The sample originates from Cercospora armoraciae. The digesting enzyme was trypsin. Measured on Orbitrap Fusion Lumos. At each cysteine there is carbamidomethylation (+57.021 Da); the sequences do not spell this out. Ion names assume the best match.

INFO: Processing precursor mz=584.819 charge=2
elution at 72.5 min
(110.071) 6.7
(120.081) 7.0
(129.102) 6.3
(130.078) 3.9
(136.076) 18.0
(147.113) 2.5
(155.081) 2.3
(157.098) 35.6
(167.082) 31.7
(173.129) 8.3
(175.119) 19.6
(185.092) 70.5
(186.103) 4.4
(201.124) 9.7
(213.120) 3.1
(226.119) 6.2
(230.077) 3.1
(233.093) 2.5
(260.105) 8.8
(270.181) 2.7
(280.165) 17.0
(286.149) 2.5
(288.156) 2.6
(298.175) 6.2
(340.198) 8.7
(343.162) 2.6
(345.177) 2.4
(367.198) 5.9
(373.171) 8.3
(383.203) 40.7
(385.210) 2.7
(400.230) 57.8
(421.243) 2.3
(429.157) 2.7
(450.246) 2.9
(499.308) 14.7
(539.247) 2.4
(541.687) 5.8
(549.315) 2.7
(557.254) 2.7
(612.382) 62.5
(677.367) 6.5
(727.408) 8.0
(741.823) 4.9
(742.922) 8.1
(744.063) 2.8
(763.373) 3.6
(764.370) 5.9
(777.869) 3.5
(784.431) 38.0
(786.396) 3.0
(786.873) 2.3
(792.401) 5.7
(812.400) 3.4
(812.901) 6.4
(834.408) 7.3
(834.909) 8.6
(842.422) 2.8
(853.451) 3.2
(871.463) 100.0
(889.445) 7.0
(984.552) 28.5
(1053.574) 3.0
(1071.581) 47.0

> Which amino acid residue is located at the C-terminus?
Arginine (R).

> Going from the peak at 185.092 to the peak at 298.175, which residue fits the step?
Peak-to-peak difference 113.083; matches leucine or isoleucine (L/I), residue mass 113.084.

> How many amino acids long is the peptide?
12 amino acid residues.

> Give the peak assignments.
155.081 is int. PG, 157.098 is a2, 167.082 is b2-H2O, 173.129 is int. SI-CO, 175.119 is y1, 185.092 is b2, 201.124 is int. SI, 226.119 is int. PGA, 270.181 is a3, 280.165 is b3-H2O, 286.149 is y3-NH3, 288.156 is int. SIS, 298.175 is b3, 345.177 is int. SISG, 367.198 is b4-H2O, 373.171 is int. ISGD, 383.203 is y4-NH3, 385.210 is b4, 400.230 is y4, 539.247 is b6-H2O, 557.254 is b6, 612.382 is y6, 727.408 is y7, 784.431 is y8, 853.451 is y9-H2O, 871.463 is y9, 984.552 is y10, 1053.574 is y11-H2O, 1071.581 is y11

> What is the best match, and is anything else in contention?
PSISGDLVPGAR
Chance of being right: 99%
Not ruled out: none

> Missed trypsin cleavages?
Count: 0.

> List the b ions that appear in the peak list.
b2, b3, b4 and b6.